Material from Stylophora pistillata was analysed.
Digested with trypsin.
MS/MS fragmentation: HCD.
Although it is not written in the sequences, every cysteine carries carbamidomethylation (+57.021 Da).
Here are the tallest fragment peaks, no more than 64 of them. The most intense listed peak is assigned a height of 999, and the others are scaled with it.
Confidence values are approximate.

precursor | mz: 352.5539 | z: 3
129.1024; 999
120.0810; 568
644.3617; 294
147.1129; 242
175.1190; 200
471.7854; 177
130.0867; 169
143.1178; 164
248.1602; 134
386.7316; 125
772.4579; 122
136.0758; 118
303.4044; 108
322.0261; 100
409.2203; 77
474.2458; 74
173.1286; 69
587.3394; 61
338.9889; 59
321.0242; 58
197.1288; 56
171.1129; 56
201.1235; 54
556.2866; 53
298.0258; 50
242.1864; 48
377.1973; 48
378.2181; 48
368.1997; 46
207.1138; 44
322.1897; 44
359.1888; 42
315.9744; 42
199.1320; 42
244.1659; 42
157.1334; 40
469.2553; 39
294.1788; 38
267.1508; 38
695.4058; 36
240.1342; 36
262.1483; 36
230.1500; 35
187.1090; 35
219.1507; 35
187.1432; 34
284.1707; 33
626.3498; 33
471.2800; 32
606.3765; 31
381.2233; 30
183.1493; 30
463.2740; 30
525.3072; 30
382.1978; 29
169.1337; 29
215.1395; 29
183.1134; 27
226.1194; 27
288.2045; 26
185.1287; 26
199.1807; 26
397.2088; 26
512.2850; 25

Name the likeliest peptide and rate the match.
IGLKGPLETK
Reliability: secure
Other candidates: none found

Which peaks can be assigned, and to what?
129.1024 y1-H2O
644.3617 y6
147.1129 y1
471.7854 y9²⁺
130.0867 y1-NH3
143.1178 a2
248.1602 y2
386.7316 y7²⁺
772.4579 y7
587.3394 y5
171.1129 b2
378.2181 y7-NH3²⁺
359.1888 y3-H2O
230.1500 y2-H2O
626.3498 y6-H2O
463.2740 y9-NH3²⁺
397.2088 int. GPLE

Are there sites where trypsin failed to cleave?
The sequence shows 1: after K4.